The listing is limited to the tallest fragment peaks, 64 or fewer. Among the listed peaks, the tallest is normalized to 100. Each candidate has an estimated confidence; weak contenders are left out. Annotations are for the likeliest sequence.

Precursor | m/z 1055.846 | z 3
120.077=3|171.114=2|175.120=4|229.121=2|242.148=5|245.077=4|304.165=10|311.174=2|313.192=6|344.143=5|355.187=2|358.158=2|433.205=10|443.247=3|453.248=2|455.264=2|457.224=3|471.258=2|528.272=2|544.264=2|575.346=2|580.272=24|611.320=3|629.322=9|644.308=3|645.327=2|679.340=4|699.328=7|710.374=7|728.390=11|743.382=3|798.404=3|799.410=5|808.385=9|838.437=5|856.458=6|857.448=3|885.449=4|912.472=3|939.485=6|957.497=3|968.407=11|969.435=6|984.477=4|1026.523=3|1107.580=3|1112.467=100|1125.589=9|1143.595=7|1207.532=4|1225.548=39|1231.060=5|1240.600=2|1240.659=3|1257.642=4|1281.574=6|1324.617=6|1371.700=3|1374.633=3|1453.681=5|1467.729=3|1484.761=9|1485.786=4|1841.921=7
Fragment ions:
b2 171.114
y1 175.120
b3 242.148
DE internal 245.077
y2 304.165
b4 313.192
DEV internal 344.143
IDE internal 358.158
y3 433.205
b6-H2O 453.248
b6 471.258
b7 528.272
y4 580.272
b8-H2O 611.320
b8 629.322
y5 679.340
b9-H2O 710.374
b9 728.390
y6 808.385
b10-H2O 838.437
b10 856.458
b11-H2O 939.485
b11 957.497
y7 968.407
b12-H2O 1026.523
y9 1112.467
b13-H2O 1125.589
b13 1143.595
y10-H2O 1207.532
y10 1225.548
b14-NH3 1240.600
b14 1257.642
y11 1324.617
b15 1371.700
y12 1453.681
b16-NH3 1467.729
b16 1484.761
b19 1841.921
First choice: VAAATGGTVQTSVNNLIDEVLGSC[+57.0215]EVFEER
P(correct): 0.99
Calculated monoisotopic mass: 3164.5296 Da; Share of listed intensity explained: 79%; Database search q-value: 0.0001; Protein: T-complex protein 1 subunit eta (CEY00_Acc15123, A0A2R6QTW0); Taxon: Actinidia chinensis; Observed mass: 3164.516 Da; Order not fixed by the main ion series: V1-A2, T5-G6, S12-V13, I17-D18, G22-S23

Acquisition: The biological source of the sample is Actinidia chinensis. Experimental condition: material: extracellular vesicles from pollen; treatment: germinated pollen; medium: germination medium (10% sucrose, boric acid, calcium nitrate). Protease for the digest: trypsin. The measurements were made on TripleTOF 6600.